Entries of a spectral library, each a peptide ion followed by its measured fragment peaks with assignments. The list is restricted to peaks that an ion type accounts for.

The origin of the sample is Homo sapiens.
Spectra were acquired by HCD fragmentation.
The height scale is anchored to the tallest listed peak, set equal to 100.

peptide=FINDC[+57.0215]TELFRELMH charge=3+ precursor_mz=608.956
(102.0556,10) [imm E]
(104.0533,7) [imm M]
(110.0719,27) [imm H]
(120.0814,100) [imm F]
(156.0773,54) [y1+]
(233.1657,70) [a2+]
(261.1594,11) [b2+]
(287.1151,12) [y2+]
(529.2358,3) [y4+]
(668.3149,13) [y10++]
(685.3512,4) [y5+]
(725.8252,8) [y11++]
(774.3376,9) [y12-NH3++]
(782.8484,33) [y12++]
(832.4048,7) [y6+]
(1175.5879,3) [y9+]
(1278.5701,3) [b10-H2O+]
P(correct): 99%

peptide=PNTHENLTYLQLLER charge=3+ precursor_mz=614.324
(101.0714,20) [imm Q]
(102.0553,16) [imm E]
(110.0717,35) [imm H]
(136.0757,100) [imm Y]
(158.0919,11) [y1-NH3+]
(175.1191,60) [y1+]
(187.1439,11) [internal LT-CO]
(197.1279,8) [internal LT-H2O]
(199.1802,11) [internal LL-CO]
(212.1025,7) [b2+]
(214.1552,8) [internal LQ-CO]
(215.1386,7) [internal LT]
(216.0984,5) [internal NT]
(227.1745,5) [internal LL]
(237.1239,8) [internal TY-CO]
(239.1134,6) [internal TH]
(242.1503,19) [internal LQ]
(243.1338,7) [internal LE]
(265.1173,5) [internal TY]
(267.1089,6) [internal HE]
(287.1351,7) [y2-NH3+]
(304.1615,16) [y2+]
(313.1515,6) [b3+]
(320.6914,7) [y5-H2O++]
(338.6386,6) [b6-NH3++]
(347.1504,28) [b6++]
(355.2343,9) [internal LQL]
(403.6925,9) [b7++]
(417.2456,29) [y3+]
(422.2119,6) [a4+]
(445.2133,20) [b8-H2O++]
(450.2094,10) [b4+]
(454.2166,9) [b8++]
(530.3298,48) [y4+]
(579.2498,10) [b5+]
(640.3793,12) [y5-H2O+]
(641.3633,28) [y5-NH3+]
(658.3872,60) [y5+]
(676.2700,6) [b6-NH3+]
(693.2961,21) [b6+]
(771.4711,43) [y6+]
(806.3793,13) [b7+]
(889.4147,17) [b8-H2O+]
(907.4199,8) [b8+]
(934.5334,34) [y7+]
P(correct): 99%

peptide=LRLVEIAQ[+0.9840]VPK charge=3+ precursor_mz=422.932
(101.1081,2) [imm K]
(102.0558,18) [imm E]
(129.1028,18) [y1-H2O+]
(130.0868,8) [y1-NH3+]
(147.1132,17) [y1+]
(157.1342,9) [internal IA-CO]
(173.0930,7) [internal AQ[+0.9840]-CO]
(185.1292,8) [internal IA]
(185.1651,4) [internal LV-CO]
(197.1290,6) [internal VP]
(201.0878,13) [internal AQ[+0.9840]]
(201.1243,3) [internal VE-CO]
(213.1598,2) [internal LV]
(226.1555,12) [y2-H2O+]
(229.1188,2) [internal VE]
(233.1652,4) [b4-NH3++]
(244.1664,100) [y2+]
(253.1663,14) [b2-NH3+]
(270.1935,12) [b2+]
(272.1609,1) [y5++]
(300.1550,1) [internal AQ[+0.9840]V]
(306.1985,4) [b5++]
(314.1716,4) [internal EIA]
(343.2349,13) [y3+]
(355.2812,5) [a3+]
(366.2506,3) [b3-NH3+]
(383.2776,13) [b3+]
(454.2676,4) [b8-NH3++]
(454.3510,11) [a4+]
(472.2778,11) [y4+]
(482.3463,24) [b4+]
(498.3033,1) [internal RLVE]
(543.3154,32) [y5+]
(583.3959,16) [a5+]
(611.3889,73) [b5+]
(656.3965,6) [y6+]
(696.4763,4) [a6+]
(724.4728,10) [b6+]
(785.4367,1) [y7+]
(795.5104,1) [b7+]
P(correct): 99%